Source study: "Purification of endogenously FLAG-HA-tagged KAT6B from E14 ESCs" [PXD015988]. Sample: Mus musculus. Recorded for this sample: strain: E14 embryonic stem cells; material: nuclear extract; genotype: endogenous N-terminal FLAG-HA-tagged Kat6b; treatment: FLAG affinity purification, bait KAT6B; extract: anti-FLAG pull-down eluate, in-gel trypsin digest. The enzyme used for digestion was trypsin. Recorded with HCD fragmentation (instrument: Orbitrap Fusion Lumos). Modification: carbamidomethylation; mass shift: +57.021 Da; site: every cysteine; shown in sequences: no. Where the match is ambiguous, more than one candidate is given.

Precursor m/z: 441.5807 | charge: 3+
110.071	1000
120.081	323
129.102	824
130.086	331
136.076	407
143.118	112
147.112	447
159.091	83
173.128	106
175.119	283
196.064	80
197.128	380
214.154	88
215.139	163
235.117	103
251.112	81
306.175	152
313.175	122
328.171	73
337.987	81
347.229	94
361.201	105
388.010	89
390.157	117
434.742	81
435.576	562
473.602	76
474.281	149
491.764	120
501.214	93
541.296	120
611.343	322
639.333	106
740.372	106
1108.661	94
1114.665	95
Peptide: QLVNKEHLWR (0.99)
Modifications: none | Theoretical neutral mass: 1321.7255 Da | Matched intensity: 42% | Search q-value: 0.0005 | From protein: Telomere-associated protein RIF1 (Rif1, Q6PR54) | Protein positions: 635-644 | Neutral mass: 1321.720 Da | Residues whose order the peaks leave open: Q1-L2
Fragment annotation: immonium H at 110.07; immonium W at 159.09; y1 at 175.12; a2 at 214.15; y4^2 at 306.18; y2 at 361.20; y6^2 at 434.74; prec-18^3 at 435.58; y3 at 474.28; y7^2 at 491.76; y8^2 at 541.30; y4 at 611.34; y5 at 740.37